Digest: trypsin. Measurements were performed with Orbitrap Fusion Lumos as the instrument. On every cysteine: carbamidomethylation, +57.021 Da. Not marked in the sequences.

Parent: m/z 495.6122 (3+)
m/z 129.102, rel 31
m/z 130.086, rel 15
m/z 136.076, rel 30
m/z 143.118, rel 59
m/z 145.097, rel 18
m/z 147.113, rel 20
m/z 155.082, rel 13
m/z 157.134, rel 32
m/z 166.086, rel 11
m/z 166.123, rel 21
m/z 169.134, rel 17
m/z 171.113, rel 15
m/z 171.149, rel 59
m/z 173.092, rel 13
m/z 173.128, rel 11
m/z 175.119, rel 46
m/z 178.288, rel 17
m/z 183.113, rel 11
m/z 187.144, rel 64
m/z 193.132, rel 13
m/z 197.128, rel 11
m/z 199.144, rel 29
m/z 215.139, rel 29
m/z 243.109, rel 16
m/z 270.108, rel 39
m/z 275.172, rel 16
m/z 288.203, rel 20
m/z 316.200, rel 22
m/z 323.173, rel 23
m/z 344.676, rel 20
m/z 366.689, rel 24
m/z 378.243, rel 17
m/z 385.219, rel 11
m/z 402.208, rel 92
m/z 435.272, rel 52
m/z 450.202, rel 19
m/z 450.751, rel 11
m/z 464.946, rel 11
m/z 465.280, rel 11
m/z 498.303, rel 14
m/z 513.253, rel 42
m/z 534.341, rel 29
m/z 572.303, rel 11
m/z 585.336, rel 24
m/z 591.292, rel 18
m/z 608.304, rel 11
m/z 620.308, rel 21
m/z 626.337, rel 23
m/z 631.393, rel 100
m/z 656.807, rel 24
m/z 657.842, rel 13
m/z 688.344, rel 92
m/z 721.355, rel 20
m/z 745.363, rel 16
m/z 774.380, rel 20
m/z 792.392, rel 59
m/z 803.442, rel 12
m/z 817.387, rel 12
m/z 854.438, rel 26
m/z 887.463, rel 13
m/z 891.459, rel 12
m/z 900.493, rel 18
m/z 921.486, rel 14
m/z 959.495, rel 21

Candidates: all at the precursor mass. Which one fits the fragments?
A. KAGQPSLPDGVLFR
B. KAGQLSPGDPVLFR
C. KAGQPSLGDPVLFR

B, that is, KAGQLSPGDPVLFR. Matched fragment ions of the b and y series: 5 for A, 12 for B and 8 for C.

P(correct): 98%
Fragment matches:
175.119 → y1
183.113 → b2-NH3
270.108 → int PGD
316.200 → y5++
385.219 → b4
435.272 → y3
450.751 → y8++
498.303 → b5
534.341 → y4
585.336 → b6
631.393 → y5
803.442 → y7
854.438 → b9
900.493 → y8